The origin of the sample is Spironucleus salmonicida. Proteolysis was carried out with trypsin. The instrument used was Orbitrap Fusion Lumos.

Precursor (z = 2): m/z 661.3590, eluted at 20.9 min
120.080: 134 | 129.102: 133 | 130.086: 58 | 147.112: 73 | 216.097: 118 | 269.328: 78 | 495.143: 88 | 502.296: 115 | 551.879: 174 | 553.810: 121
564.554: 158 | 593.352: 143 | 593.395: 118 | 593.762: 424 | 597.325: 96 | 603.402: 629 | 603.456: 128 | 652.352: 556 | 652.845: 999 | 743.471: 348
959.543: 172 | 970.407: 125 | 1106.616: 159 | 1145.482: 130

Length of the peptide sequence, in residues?
Length: 11 residues.

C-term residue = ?
Lysine (K)

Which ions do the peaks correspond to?
y1 147.112; y4 502.296; y6 743.471; y8 959.543; y9 1106.616; y9^2 553.810; y10^2 597.325; b2 216.097; y1-H2O 129.102; y1-NH3 130.086; parent-H2O^2 652.352; parent-NH3^2 652.845; F immonium 120.080

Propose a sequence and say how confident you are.
QSFSELKNLQK
Match confidence: confident, 99%
Other possibilities: n/a

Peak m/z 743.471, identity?
m/z 743.471 = y6; the last 6 residues (LKNLQK), charge 1+.

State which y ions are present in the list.
y1, y4, y6, y8, y9 and y10.

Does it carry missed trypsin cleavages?
n = 1; after K7.